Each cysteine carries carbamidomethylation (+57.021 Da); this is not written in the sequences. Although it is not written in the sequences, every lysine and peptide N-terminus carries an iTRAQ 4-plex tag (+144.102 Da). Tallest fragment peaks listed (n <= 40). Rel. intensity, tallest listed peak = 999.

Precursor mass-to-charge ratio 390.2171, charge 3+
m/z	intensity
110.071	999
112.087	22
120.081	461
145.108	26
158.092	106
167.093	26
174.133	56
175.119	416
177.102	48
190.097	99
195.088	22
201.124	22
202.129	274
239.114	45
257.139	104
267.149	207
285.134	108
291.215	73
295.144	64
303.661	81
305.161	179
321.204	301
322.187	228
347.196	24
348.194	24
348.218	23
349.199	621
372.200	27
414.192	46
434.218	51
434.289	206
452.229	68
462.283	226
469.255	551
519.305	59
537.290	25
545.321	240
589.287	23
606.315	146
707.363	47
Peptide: GFLTHFFR 99%
Modifications: only the fixed ones; Elemental formula: C55[13C]3H81N14[15N]O11; Calculated mass: 1167.6311 Da; Share of listed intensity explained: 88%; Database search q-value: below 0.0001; Protein match: Protein O-mannosyl-transferase TMEM260 (Tmem260, Q8BMD6); Protein positions: 253-260; Residues the ladder does not order: none
Marked peaks:
Imm-H	110.071
Imm-R-NH3	112.087
Imm-F	120.081
intact tag	145.108
y1-NH3	158.092
a1	174.133
y1	175.119
b1	202.129
internal TH	239.114
internal HF-CO	257.139
internal HF	285.134
y4-NH3²⁺	295.144
y4²⁺	303.661
y2-NH3	305.161
a2	321.204
y2	322.187
b2	349.199
a3	434.289
y3-NH3	452.229
b3	462.283
y3	469.255
b4-H2O	545.321
y4-NH3	589.287
y4	606.315
y5	707.363

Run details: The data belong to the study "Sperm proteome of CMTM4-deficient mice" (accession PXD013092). The sample originates from Mus musculus. Sample conditions: material: sperm; itraq mix: Cmtm4 knockout and wild type. The peptides come from proteins digested with trypsin. Tandem mass spectra were obtained on Q Exactive.